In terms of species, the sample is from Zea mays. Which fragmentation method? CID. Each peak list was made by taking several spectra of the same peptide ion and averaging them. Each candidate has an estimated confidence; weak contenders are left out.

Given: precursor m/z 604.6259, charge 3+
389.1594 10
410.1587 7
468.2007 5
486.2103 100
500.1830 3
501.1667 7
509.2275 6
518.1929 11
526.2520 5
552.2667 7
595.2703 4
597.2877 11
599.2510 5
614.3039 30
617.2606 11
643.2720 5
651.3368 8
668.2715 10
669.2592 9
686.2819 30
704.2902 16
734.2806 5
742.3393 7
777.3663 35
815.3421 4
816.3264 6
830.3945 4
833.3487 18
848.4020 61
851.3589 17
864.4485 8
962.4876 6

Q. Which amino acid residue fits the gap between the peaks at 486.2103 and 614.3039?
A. With a residue mass of 128.0950, lysine (K) matches the gap of 128.0936.

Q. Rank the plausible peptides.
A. {"QTQC[Carbamidomethyl]VSFIAYKPPGSE": "99%"}

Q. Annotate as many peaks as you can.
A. 389.16 (y(4)); 468.20 (y(5)-H2O); 486.21 (y(5)); 500.18 (b(4)-H2O); 501.17 (b(4)-NH3); 518.19 (b(4)); 599.25 (b(5)-H2O); 614.30 (y(6)); 617.26 (b(5)); 686.28 (b(6)-H2O); 704.29 (b(6)); 777.37 (y(7)); 830.39 (y(8)-H2O); 833.35 (b(7)-H2O); 848.40 (y(8)); 851.36 (b(7))

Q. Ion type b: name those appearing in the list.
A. b4, b5, b6 and b7.

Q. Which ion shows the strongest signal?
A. At m/z 486.2103: y(5), corresponding to the last 5 residues (PPGSE), charge 1+.

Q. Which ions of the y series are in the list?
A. y4, y5, y6, y7 and y8.